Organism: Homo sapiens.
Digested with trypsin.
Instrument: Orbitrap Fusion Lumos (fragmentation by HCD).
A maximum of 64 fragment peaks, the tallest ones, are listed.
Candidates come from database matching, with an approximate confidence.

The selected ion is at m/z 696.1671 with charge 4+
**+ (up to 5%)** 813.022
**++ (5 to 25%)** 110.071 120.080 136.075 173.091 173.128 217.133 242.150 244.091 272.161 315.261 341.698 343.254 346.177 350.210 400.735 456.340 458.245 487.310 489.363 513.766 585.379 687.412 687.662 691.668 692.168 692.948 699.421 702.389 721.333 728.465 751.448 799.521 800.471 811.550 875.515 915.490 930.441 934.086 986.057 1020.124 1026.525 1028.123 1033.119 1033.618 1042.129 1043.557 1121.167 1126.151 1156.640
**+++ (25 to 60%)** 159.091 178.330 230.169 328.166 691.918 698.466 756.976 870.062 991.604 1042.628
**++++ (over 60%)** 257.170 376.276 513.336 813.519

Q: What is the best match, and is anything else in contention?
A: [TMT6plex]-LIEILSEK[TMT6plex]AGIIQDTWHK[TMT6plex]
Confidence in the match: 99%
Next best: none found

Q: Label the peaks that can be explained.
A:
m/z 110.07: imm H
m/z 159.09: imm W
m/z 230.17: intact tag
m/z 242.15: internal-IQ
m/z 244.09: internal-QD
m/z 257.17: y(2)++
m/z 315.26: a(1)+
m/z 341.70: y(3)-NH3++
m/z 343.25: b(1)+
m/z 350.21: y(3)++
m/z 376.28: y(1)+
m/z 400.74: y(4)++
m/z 456.34: b(2)+
m/z 458.25: y(5)++
m/z 487.31: internal-EK[TMT6plex]
m/z 513.34: y(2)+
m/z 513.77: y(6)-NH3++
m/z 585.38: b(3)+
m/z 691.67: precursor-H2O++++
m/z 691.92: precursor-NH3++++
m/z 692.17: precursor-NH3++++ isotope
m/z 692.95: b(8)++
m/z 698.47: b(4)+
m/z 699.42: y(3)+
m/z 728.47: b(9)++
m/z 756.98: b(10)++
m/z 800.47: y(4)+
m/z 811.55: b(5)+
m/z 813.52: b(11)++
m/z 870.06: b(12)++
m/z 915.49: y(5)+
m/z 934.09: b(13)++
m/z 986.06: y(13)++
m/z 991.60: b(14)++
m/z 1026.53: y(6)-NH3+
m/z 1033.12: b(15)-H2O++
m/z 1033.62: b(15)-NH3++
m/z 1042.13: b(15)++
m/z 1042.63: b(15)++ isotope
m/z 1043.56: y(6)+
m/z 1126.15: b(16)-H2O++
m/z 1156.64: y(7)+

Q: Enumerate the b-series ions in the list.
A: b1, b2, b3, b4, b5, b8, b9, b10, b11, b12, b13, b14 and b15.